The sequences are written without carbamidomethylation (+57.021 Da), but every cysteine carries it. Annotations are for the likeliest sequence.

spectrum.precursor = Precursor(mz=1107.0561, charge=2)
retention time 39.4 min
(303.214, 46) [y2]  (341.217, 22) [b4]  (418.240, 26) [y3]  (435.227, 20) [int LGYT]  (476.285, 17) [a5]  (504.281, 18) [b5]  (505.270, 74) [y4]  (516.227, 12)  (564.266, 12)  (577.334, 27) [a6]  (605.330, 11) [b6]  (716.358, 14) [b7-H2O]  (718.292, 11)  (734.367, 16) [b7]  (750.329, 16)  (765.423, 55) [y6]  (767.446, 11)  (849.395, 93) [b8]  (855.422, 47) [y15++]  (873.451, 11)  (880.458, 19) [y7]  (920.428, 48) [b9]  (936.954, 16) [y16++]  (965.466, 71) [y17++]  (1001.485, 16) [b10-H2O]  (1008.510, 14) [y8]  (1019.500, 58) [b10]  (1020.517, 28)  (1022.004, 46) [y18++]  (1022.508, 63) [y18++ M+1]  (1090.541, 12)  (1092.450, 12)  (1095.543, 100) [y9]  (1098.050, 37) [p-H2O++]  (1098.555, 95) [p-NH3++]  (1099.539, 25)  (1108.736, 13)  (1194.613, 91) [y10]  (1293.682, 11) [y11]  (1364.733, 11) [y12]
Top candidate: GILGYTEDAVVSQDFISDKR
Posterior probability: 0.99
Alternative assignments: nothing close
Modified residues: none
Precursor error: -1.6 ppm
Intensity explained: 88%
Bonds covered: 16 of 19
Protein match: Glyceraldehyde-3-phosphate dehydrogenase (gapA, A0A1G5HCQ8)
Neutral mass: 2212.098 Da
Residues whose order the peaks leave open: G1-I2, F15-I16, K19-R20

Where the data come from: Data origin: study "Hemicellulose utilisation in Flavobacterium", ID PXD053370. The origin of the sample is Flavobacterium sp. F52. Sample conditions: material: whole cells; medium: minimal A medium with glucose. The protein sample was treated with trypsin for digestion. Acquired on Orbitrap Fusion.